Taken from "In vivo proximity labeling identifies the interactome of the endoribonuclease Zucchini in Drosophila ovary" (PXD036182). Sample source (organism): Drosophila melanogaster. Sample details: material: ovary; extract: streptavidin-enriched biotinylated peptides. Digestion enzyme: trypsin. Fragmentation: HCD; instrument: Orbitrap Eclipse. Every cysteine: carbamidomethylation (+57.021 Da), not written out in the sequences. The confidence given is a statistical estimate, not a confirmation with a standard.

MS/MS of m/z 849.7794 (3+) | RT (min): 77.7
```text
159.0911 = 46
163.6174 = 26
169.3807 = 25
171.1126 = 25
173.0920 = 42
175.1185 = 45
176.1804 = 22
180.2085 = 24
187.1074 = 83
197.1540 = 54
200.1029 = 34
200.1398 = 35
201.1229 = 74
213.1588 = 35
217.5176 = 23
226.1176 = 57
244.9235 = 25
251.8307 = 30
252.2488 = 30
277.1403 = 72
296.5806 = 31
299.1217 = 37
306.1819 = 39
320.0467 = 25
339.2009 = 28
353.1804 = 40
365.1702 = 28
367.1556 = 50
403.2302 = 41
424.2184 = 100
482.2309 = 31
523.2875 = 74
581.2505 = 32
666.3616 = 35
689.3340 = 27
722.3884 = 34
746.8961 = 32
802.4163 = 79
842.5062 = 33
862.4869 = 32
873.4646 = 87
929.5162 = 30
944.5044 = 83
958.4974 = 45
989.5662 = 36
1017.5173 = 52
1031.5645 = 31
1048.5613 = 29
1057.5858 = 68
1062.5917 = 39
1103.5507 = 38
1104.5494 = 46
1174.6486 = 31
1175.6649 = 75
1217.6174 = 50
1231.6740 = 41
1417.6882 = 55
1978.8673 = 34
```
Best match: EAAFRNIKTVAECLADELINAAK (probable, 90%)
Mass error: +0.0 ppm | Share of listed intensity explained: 27% | Taxon: Drosophila melanogaster | Measured neutral mass: 2546.316 Da | Order not shown by the fragments: E1-N6, K8-T9, A11-E12, D16-I19, N20-K23
Explained peaks: 173.0920 = a2; 200.1398 = y2-18; 201.1229 = y2-17; 403.2302 = y4; 689.3340 = b6; 802.4163 = b7; 873.4646 = y8; 944.5044 = y9; 1031.5645 = b9; 1057.5858 = y10; 1217.6174 = y11; 1417.6882 = y13